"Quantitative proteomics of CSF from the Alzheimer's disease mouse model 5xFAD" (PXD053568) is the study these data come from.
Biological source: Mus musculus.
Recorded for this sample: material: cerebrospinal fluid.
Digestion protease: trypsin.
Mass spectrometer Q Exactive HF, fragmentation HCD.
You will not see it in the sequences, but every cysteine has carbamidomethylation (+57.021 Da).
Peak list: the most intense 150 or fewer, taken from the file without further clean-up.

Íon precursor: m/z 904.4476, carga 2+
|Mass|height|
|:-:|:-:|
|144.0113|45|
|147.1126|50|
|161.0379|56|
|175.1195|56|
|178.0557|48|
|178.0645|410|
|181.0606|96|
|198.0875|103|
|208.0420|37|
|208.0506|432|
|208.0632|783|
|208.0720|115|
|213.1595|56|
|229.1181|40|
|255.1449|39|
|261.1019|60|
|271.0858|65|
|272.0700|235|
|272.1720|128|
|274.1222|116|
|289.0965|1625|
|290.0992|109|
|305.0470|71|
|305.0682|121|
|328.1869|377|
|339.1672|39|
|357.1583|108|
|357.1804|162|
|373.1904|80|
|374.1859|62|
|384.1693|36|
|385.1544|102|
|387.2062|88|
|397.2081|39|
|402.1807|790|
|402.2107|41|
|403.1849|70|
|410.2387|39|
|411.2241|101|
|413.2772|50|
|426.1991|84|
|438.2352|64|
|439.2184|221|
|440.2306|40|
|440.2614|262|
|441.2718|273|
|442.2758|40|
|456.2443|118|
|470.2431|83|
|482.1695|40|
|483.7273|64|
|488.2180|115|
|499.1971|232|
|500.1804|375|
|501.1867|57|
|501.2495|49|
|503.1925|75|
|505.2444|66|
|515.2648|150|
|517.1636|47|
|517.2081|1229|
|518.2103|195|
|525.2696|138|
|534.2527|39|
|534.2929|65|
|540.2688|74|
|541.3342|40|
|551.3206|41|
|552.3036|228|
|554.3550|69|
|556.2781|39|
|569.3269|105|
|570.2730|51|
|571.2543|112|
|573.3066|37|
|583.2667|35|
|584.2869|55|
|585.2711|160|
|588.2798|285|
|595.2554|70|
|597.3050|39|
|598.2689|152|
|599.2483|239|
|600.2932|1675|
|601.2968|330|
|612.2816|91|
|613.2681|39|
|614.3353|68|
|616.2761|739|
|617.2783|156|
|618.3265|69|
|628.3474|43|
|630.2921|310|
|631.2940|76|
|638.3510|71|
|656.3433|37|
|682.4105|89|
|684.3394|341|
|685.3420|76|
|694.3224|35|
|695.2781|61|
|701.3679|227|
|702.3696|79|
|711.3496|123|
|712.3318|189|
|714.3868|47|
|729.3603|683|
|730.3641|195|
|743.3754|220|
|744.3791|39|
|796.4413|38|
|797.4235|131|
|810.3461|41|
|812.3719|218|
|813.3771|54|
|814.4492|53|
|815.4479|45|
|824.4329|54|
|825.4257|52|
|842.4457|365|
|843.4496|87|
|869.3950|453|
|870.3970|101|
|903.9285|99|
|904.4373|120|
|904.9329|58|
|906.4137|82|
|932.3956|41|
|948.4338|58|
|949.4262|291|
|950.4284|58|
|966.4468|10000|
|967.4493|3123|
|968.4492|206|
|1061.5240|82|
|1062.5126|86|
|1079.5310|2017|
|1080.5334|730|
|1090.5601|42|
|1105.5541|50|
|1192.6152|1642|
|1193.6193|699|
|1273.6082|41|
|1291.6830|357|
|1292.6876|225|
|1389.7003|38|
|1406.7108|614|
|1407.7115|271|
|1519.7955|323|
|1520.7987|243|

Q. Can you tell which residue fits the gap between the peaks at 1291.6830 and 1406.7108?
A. The step is 115.0278; aspartate (D) has residue mass 115.0269 and matches it.

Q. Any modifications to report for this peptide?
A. None.

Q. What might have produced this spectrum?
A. CQLDVLLPGPDCPAPR, probability 0.99

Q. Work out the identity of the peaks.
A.
- y9, 966.4468
- y9 13C, 967.4493
- y10, 1079.5310
- y5, 600.2932
- y11, 1192.6152
- b2, 289.0965
- b4, 517.2081
- b3, 402.1807
- b5, 616.2761
- y10 13C, 1080.5334
- y11 13C, 1193.6193
- b6, 729.3603
- y13, 1406.7108
- y8, 869.3950
- internal LDV, 328.1869
- b4-17, 500.1804
- b7, 842.4457
- y12, 1291.6830
- y5 13C, 601.2968
- y14, 1519.7955
- y9-17, 949.4262
- a5, 588.2798
- internal LDVL, 441.2718
- y13 13C, 1407.7115
- y4, 440.2614
- y14 13C, 1520.7987
- b5-17, 599.2483
- b2-17, 272.0700
- b4-18, 499.1971
- a6, 701.3679
- y12 13C, 1292.6876
- y7, 812.3719
- y9 13C2, 968.4492
- b6 13C, 730.3641
- b4 13C, 518.2103
- b6-17, 712.3318
- b5 13C, 617.2783
- b5-18, 598.2689
- y2, 272.1720
- b6-18, 711.3496
- internal QLDV, 456.2443
- b2 13C, 290.0992
- b3-17, 385.1544
- y8 13C, 870.3970
- b7 13C, 843.4496
- y10-17, 1062.5126
- y8-18(2+), 426.1991
- y10-18, 1061.5240
- a6 13C, 702.3696
- y10(2+), 540.2688
- b3 13C, 403.1849
- b2-18, 271.0858
- y9(2+), 483.7273
- a3, 374.1859
- a2, 261.1019
- y9-18, 948.4338
- y9-17 13C, 950.4284
- b4-17 13C, 501.1867
- y1, 175.1195
- internal VL, 213.1595
- y15(2+), 824.4329
- y7 13C, 813.3771
- a7, 814.4492
- b7-17, 825.4257
- a7 13C, 815.4479
- internal LD, 229.1181
- internal LDVL 13C, 442.2758
- y2-17, 255.1449
- b3-18, 384.1693
- y5-17, 583.2667